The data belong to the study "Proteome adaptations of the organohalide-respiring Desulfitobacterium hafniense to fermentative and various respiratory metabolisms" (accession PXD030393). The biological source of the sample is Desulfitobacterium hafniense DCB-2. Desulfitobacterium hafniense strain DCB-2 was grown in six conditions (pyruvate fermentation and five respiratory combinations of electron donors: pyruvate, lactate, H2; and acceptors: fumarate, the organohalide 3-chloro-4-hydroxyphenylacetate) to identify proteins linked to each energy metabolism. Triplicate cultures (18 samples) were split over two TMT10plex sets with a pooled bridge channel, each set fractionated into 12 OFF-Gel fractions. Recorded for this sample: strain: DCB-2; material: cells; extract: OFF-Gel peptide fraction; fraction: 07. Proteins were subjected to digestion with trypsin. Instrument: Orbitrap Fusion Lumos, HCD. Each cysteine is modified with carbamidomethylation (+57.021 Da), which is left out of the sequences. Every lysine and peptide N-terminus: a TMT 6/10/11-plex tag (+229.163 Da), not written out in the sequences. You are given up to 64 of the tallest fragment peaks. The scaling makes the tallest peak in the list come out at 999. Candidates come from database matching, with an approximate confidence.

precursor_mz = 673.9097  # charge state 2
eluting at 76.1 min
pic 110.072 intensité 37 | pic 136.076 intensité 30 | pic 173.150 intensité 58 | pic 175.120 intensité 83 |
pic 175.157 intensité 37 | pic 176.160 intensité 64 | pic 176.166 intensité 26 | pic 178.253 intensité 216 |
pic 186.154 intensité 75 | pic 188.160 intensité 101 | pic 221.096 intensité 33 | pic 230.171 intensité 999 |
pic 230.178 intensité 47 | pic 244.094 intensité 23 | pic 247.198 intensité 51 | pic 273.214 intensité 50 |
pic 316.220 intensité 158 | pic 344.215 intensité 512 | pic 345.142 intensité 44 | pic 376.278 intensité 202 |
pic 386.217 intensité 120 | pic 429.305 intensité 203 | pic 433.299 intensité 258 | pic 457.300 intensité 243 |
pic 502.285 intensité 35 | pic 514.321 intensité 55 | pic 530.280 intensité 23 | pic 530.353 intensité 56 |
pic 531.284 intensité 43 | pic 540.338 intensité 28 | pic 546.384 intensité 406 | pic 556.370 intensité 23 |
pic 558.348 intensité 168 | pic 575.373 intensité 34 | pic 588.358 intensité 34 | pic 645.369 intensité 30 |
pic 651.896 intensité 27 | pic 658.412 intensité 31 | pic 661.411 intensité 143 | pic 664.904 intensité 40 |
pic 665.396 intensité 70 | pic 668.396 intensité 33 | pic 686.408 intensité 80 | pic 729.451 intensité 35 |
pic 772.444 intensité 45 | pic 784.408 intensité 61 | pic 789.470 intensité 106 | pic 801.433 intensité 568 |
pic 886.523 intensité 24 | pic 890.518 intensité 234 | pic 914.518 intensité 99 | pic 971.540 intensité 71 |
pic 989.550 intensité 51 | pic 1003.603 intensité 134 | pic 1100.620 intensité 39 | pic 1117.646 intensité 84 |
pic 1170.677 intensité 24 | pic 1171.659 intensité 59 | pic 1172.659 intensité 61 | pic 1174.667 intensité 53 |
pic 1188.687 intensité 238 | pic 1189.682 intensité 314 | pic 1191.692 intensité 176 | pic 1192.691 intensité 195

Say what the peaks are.
376.278,y1
433.299,y2
546.384,y3
661.411,y4
789.470,y5
890.518,y6
1003.603,y7
344.215,b1
457.300,b2
558.348,b3
686.408,b4
801.433,b5
914.518,b6
971.540,b7
772.444,y5-NH3
540.338,b3-H2O
668.396,b4-H2O
784.408,b5-NH3
316.220,a1
429.305,a2
530.353,a3
658.412,a4
886.523,a6
664.904,p-H2O(2+)
665.396,p-NH3(2+)
244.094,internal QD
345.142,internal TQD
230.171,whole tag

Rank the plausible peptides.
NLTQDLGK [0.99]

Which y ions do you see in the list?
y1, y2, y3, y4, y5, y6 and y7.

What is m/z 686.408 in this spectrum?
m/z 686.408 is due to b4, that is, the first 4 residues (NLTQ), charge 1+.